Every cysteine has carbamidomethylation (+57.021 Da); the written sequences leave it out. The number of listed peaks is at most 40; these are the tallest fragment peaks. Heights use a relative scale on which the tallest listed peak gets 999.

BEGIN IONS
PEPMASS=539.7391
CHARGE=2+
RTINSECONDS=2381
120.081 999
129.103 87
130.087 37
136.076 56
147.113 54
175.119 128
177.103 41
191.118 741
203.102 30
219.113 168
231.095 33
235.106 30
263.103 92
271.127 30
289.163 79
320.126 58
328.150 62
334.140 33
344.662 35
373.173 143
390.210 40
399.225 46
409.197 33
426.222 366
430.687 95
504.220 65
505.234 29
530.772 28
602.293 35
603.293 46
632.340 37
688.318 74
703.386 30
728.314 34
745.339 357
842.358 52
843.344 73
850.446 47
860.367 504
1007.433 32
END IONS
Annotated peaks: imm F = 120.081, y1 = 175.119, a2 = 191.118, b2 = 219.113, FD internal = 263.103, y4 2+ = 271.127, y2 = 289.163, FDG internal = 320.126, b3 = 334.140, y5 2+ = 344.662, y6 2+ = 373.173, y3-NH3 = 409.197, y3 = 426.222, y7 2+ = 430.687, y8 2+ = 504.220, y5 = 688.318, y6-NH3 = 728.314, y6 = 745.339, y7-H2O = 842.358, y7-NH3 = 843.344, y7 = 860.367, y8 = 1007.433
Suggested sequence: AFDGFDHNR
Confidence in the match: almost certain
Alternatives: none
PTMs: none
Error: +0.8 ppm
Bond coverage: 8 of 8
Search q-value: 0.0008
Neutral mass: 1077.464 Da
Residues whose order the peaks leave open: none

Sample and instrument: The analysed material came from Bombyx mori. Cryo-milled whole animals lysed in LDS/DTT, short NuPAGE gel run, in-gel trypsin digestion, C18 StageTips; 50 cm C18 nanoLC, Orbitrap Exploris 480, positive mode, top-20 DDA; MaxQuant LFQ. Recorded for this sample: material: whole animal; time: pupa, day 3 post-pupation; stage: pupa. Cleavage enzyme: trypsin. Acquired on Orbitrap Exploris 480 with HCD.